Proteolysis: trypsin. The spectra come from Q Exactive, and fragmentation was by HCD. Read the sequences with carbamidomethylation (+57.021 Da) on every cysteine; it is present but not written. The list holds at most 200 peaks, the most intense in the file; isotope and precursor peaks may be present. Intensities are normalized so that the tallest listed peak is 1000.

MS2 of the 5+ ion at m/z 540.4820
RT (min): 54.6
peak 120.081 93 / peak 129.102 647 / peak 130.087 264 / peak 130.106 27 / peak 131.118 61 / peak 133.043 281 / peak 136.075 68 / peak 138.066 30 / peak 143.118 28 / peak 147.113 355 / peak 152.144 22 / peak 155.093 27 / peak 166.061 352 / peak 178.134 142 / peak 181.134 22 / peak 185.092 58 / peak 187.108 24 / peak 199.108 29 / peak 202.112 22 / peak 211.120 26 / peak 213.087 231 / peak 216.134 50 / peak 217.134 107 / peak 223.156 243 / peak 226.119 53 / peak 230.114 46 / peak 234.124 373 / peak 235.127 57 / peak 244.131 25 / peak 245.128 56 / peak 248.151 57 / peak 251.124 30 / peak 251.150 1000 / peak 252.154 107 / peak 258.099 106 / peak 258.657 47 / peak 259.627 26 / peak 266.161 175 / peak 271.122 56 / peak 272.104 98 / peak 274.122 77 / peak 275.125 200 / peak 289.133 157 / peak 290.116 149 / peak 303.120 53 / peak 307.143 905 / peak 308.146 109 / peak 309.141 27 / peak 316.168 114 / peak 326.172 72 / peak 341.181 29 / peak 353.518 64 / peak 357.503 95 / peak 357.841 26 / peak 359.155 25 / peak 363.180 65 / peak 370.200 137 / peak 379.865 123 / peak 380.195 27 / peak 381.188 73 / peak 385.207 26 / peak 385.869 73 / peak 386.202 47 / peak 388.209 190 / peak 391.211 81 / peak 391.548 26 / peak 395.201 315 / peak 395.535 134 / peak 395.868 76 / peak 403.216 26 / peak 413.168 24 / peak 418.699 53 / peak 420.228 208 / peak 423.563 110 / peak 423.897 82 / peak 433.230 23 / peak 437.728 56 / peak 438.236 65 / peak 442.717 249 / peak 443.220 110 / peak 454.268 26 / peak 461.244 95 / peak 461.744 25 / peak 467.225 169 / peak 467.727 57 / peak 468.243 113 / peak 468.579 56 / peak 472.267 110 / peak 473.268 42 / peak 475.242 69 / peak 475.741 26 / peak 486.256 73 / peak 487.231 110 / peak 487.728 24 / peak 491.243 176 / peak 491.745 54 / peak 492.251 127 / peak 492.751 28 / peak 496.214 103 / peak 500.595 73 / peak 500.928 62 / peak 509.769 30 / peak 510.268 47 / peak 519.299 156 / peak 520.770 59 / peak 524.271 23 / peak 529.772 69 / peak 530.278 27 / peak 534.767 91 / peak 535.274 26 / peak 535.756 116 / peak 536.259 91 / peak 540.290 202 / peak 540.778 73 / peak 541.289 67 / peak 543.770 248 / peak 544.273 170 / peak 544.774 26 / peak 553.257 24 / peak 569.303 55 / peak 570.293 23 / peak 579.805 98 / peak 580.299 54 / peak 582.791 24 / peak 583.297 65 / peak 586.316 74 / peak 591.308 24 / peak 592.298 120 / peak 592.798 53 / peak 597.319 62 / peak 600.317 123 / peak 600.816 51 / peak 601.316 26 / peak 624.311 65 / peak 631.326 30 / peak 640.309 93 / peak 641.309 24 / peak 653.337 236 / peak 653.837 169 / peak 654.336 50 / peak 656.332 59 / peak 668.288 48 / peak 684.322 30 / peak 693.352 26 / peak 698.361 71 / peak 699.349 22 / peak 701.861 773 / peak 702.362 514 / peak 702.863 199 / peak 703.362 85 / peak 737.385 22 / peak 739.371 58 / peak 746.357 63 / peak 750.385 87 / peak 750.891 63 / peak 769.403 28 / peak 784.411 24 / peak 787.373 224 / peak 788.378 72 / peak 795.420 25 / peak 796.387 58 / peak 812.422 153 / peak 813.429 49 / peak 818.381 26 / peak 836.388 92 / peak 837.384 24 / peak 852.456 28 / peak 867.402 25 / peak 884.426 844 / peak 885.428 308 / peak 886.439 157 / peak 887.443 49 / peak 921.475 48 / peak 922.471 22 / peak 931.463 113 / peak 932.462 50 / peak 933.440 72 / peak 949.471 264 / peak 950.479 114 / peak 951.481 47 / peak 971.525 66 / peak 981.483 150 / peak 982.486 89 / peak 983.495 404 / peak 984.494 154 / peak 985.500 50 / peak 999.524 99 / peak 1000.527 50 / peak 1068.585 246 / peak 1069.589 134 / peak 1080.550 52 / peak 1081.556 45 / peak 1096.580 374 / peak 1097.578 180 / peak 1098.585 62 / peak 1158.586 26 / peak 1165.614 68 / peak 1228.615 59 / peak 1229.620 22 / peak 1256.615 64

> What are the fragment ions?
147.113 y1 +K | 307.143 y2 +C | 420.228 y3 +L | 519.299 y4 +V | 931.463 y8 | 1158.586 y10 +AR | 579.805 y10++ | 653.337 y11++ +F | 701.861 y12++ +P | 468.243 y12+++ | 750.385 y13++ +P | 500.595 y13+++ | 251.150 b2 +LH | 388.209 b3 +H | 258.657 b4++ +K | 631.326 b5 +D | 316.168 b5++ | 746.357 b6 +D | 437.728 b7++ +K | 486.256 b8++ +P | 543.770 b9++ +D | 600.317 b10++ +L | 129.102 y1-H2O | 130.087 y1-NH3 | 289.133 y2-H2O | 290.116 y2-NH3 | 693.352 y12-NH3++ | 370.200 b3-H2O | 534.767 b9-H2O++ | 591.308 b10-H2O++ | 223.156 a2 | 326.172 int. PDL | 341.181 int. DKP | 359.155 int. KDD | 381.188 int. HKD | 413.168 int. PEAD | 454.268 int. KPDL | 472.267 int. PFAR | 496.214 int. HKDD | 698.361 int. PFARPE | 120.081 immonium F | 133.043 immonium C(cam) | 130.106 y1-H2O isotope | 252.154 b2 isotope | 308.146 y2 isotope | 468.579 y12+++ isotope | 473.268 int. PFAR isotope | 500.928 y13+++ isotope | 544.273 b9++ isotope | 544.774 b9++ 2nd isotope | 600.816 b10++ isotope | 601.316 b10++ 2nd isotope | 653.837 y11++ isotope | 654.336 y11++ 2nd isotope | 702.362 y12++ isotope | 702.863 y12++ 2nd isotope | 703.362 y12++ 3rd isotope | 750.891 y13++ isotope | 932.462 y8 isotope

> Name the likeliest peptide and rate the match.
* LHHKDDKPDLPPFARPEADVLCK 0.99

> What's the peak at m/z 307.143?
Assignment for m/z 307.143: y2, i.e. the last 2 residues (CK), charge 1+.

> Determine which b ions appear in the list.
b2, b3, b4, b5, b6, b7, b8, b9 and b10.

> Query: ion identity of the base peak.
The peak at m/z 251.150 is the ion b2, which here means the first 2 residues (LH), charge 1+.